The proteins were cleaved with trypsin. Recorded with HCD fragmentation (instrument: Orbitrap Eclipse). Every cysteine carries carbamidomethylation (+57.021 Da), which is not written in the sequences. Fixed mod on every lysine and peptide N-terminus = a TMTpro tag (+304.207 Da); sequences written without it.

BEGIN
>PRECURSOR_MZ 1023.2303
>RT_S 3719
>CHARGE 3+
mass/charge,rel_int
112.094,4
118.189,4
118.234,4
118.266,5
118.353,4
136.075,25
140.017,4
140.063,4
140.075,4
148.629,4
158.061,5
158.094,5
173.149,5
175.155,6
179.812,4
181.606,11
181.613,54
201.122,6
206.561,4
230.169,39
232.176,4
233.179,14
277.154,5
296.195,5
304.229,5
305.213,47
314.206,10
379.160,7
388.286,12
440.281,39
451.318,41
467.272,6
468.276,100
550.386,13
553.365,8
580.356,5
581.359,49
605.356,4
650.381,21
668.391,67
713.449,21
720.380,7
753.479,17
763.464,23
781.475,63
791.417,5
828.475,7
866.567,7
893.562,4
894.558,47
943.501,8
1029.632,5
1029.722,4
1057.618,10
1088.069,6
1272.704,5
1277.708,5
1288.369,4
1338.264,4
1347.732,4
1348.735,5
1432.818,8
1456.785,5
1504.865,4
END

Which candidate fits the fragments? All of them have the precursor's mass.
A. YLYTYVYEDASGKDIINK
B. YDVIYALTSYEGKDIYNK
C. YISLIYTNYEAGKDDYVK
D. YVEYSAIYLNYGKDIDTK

Result: C, YISLIYTNYEAGKDDYVK. b and y ions matched to peaks: 3 for A, 2 for B, 13 for C and 2 for D.

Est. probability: 0.99
Ion assignments:
y1 451.318
y2 550.386
y3 713.449
y4 828.475
y5 943.501
y7 1432.818
b1 468.276
b2 581.359
b3 668.391
b4 781.475
b5 894.558
b6 1057.618
b8 1272.704
b3-18 650.381
b4-18 763.464
a1 440.281
a2 553.365
a4 753.479
a5 866.567
a6 1029.632
internal IS 201.122
internal IY 277.154
internal ISL-18 296.195
internal ISL 314.206
internal YTN 379.160
internal GKD 605.356
internal GKDD 720.380
Imm-Y 136.075
whole tag 305.213